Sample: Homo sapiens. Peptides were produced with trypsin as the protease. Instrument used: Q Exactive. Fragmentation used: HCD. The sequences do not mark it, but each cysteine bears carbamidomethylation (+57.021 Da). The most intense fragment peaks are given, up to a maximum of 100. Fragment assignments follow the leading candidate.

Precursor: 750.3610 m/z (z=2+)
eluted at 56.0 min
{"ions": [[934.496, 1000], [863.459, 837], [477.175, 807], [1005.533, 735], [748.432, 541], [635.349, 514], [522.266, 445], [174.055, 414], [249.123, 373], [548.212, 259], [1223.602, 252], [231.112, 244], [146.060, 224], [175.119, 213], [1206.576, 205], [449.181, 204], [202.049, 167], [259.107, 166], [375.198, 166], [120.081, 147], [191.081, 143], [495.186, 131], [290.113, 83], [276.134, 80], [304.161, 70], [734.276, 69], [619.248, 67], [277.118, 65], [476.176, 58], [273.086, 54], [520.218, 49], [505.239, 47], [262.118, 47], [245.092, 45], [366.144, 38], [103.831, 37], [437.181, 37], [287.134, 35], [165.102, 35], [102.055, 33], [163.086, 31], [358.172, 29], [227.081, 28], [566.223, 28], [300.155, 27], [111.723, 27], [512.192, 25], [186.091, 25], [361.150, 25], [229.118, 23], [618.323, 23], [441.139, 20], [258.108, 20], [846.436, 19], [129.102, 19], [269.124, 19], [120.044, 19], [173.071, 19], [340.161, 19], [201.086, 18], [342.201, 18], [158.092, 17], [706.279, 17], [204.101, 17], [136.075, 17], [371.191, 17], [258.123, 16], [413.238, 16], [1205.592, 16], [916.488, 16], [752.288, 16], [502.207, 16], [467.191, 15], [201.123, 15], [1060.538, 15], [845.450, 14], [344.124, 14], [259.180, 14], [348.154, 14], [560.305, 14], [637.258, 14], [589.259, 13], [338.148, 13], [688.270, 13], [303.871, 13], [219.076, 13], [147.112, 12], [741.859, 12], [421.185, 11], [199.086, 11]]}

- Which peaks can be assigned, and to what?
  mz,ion
175.119,y1
304.161,y2
375.198,y3
522.266,y4
635.349,y5
748.432,y6
863.459,y7
934.496,y8
1005.533,y9
1223.602,y10
277.118,b2
495.186,b3
566.223,b4
637.258,b5
752.288,b6
158.092,y1-NH3
287.134,y2-NH3
358.172,y3-NH3
505.239,y4-NH3
618.323,y5-NH3
845.450,y7-H2O
846.436,y7-NH3
916.488,y8-H2O
1205.592,y10-H2O
1206.576,y10-NH3
259.107,b2-H2O
477.175,b3-H2O
548.212,b4-H2O
619.248,b5-H2O
734.276,b6-H2O
102.055,a1
249.123,a2
467.191,a3
201.086,int. AE
201.123,int. DI-CO
229.118,int. DI
258.108,int. AAD
262.118,int. W[+31.9898]A-CO
290.113,int. W[+31.9898]A
300.155,int. ADI
338.148,int. FW[+31.9898]-CO
342.201,int. DII
348.154,int. FAE
361.150,int. W[+31.9898]AA
366.144,int. FW[+31.9898]
371.191,int. AADI
413.238,int. ADII
437.181,int. FW[+31.9898]A
476.176,int. W[+31.9898]AAD
120.081,Imm-F

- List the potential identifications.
  EFW[+31.9898]AADIIFAER
Reliability: 90%